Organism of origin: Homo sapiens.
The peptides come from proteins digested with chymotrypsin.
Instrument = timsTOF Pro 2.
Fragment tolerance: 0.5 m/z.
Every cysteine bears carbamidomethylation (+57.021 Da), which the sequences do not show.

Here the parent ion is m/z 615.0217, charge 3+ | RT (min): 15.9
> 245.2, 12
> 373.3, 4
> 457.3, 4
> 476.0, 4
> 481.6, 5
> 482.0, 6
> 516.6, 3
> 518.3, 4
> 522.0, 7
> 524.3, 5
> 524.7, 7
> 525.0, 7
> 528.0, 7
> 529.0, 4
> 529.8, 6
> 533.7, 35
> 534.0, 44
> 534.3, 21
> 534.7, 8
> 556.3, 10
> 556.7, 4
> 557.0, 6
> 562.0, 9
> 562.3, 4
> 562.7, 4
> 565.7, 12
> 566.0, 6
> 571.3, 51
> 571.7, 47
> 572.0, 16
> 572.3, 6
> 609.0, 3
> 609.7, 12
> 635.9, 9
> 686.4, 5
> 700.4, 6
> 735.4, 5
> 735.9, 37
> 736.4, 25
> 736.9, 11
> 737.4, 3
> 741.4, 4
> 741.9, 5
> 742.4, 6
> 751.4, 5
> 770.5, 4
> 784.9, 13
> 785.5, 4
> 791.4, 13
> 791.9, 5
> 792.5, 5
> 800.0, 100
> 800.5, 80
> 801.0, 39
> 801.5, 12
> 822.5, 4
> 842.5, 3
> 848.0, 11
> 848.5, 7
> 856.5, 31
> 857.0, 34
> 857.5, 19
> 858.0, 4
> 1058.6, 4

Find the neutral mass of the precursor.
The neutral mass is 1842.043 Da, from (m/z − 1.00728) × 3.

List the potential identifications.
TVKKDKTEKPDTVQLL (prob. 0.99)

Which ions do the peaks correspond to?
y2 245.2; y3 373.3; y7 785.5; y9^2 522.0; b6 700.4; b9 1058.6; b9^2 529.8; b11^2 635.9; b12^2 686.4; b13^2 735.9; b14^2 800.0; b14^3 534.0; b15^2 856.5; b15^3 571.3; y5-NH3 556.3; b15-NH3^2 or b15-H2O^2 848.0

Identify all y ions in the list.
y2, y3, y7 and y9.

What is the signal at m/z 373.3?
m/z 373.3 represents y3, namely the last 3 residues (QLL), charge 1+.

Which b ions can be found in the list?
b6, b9, b11, b12, b13, b14 and b15.